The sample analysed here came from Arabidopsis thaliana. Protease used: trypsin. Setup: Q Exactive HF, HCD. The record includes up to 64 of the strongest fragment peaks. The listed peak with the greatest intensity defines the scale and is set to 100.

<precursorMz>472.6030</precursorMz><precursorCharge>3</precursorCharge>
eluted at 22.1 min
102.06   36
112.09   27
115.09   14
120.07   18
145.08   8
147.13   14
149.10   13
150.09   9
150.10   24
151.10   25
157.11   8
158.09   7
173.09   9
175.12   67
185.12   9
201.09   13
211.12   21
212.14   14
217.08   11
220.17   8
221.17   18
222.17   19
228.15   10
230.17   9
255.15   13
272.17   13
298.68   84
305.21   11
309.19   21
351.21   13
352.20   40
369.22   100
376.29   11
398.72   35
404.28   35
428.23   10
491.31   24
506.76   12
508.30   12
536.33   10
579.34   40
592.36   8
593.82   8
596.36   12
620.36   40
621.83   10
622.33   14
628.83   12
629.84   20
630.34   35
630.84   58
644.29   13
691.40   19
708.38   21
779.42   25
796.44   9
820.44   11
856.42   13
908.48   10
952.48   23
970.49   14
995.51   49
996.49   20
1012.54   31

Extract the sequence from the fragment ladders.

Neutral precursor mass: 1414.787 Da, from m/z 472.6030 at charge 3+.

y ions in order from the C-terminus, measured from water plus a proton (19.018):
y1 175.12: +156.10 = R
y2 272.17: +97.05 = P
y3 369.22: +97.05 = P
y5 596.36: +227.14 = a gap that may be A + R, or L/I + N, or Q + V (this step gives no order)
y7 796.44: +200.08 = a gap that may be A + E (this step gives no order)
Gap between the last y ion and the whole peptide (MH+): 619.35 = unidentified residues

Here is the b series, read from the N-terminus and starting from a proton (1.007):
b1 404.28: +403.27 = V with the terminal +304.21
b2 491.31: +87.03 = S
b3 620.36: +129.05 = E
b4 691.40: +71.04 = A
b5 820.44: +129.04 = E

What the steps support is [TMTpro]-VSEAE[227.14]PPR; they leave the rest open.

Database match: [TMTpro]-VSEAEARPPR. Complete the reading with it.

AR weighs 227.138, for the gap of 227.14.
Its calculated mass is 1414.785 Da, and the precursor gives 1414.787.

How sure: 99%
Interpreted peaks: Imm-E 102.06 | Imm-R-NH3 112.09 | y1-H2O 157.11 | y1-NH3 158.09 | internal EA-CO 173.09 | y1 175.12 | y3²⁺ 185.12 | internal EA 201.09 | internal SE 217.08 | internal AR 228.15 | y2-NH3 255.15 | y2 272.17 | y5²⁺ 298.68 | whole tag 305.21 | y3-H2O 351.21 | y3-NH3 352.20 | y3 369.22 | a1 376.29 | y7²⁺ 398.72 | b1 404.28 | internal AEAR 428.23 | b2 491.31 | y9²⁺ 506.76 | y4-NH3 508.30 | y5-NH3 579.34 | a3 592.36 | y5 596.36 | b3 620.36 | b4 691.40 | y6-NH3 708.38 | y7-NH3 779.42 | y7 796.44 | b5 820.44